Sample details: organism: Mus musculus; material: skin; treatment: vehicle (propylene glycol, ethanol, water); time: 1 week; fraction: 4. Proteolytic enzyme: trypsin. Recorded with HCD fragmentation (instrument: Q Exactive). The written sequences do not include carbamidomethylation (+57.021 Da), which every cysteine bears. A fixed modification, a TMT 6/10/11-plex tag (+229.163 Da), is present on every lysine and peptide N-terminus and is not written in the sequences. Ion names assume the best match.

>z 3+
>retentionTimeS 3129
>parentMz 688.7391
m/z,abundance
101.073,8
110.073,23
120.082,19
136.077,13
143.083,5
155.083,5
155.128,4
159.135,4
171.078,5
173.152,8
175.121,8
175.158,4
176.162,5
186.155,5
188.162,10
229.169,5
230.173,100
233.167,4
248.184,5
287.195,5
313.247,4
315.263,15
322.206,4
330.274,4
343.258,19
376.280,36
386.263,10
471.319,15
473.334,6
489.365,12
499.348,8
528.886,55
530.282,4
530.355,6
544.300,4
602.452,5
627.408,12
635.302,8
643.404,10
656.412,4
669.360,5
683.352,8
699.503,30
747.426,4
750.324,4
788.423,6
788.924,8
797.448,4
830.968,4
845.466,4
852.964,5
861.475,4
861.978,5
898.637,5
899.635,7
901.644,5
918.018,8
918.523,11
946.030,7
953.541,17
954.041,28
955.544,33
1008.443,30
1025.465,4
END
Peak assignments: no assignments
Suggested sequence: no confident match
Precursor neutral mass: 2063.195 Da